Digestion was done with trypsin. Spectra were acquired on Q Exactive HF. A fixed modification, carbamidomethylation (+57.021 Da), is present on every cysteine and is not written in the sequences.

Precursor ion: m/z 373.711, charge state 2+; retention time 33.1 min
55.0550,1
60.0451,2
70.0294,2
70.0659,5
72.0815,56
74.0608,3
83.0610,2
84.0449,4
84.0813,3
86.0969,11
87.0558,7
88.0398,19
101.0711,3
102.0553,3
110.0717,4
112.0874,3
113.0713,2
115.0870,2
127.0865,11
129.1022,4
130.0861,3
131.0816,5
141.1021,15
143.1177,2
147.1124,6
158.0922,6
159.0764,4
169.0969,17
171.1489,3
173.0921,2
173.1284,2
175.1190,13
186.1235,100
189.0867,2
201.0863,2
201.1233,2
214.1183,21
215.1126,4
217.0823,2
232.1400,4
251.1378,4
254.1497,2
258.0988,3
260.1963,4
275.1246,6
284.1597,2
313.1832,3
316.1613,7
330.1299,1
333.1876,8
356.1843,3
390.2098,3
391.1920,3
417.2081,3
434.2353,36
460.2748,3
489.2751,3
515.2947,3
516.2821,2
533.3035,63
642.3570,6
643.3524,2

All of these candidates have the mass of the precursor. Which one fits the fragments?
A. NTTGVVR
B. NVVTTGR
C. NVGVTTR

Best fit: B

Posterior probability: 99%
What each peak is: immonium V = 72.0815, immonium T = 74.0608, a1 = 87.0558, immonium R-NH3 = 112.0874, int(TG-CO) = 131.0816, y1-NH3 = 158.0922, int(TG) = 159.0764, int(VT-CO) = 173.1284, y1 = 175.1190, a2 = 186.1235, int(VT) = 201.1233, b2 = 214.1183, y2-NH3 = 215.1126, y2 = 232.1400, b3 = 313.1832, y3-NH3 = 316.1613, y3 = 333.1876, y4-NH3 = 417.2081, y4 = 434.2353, y5-H2O = 515.2947, y5-NH3 = 516.2821, y5 = 533.3035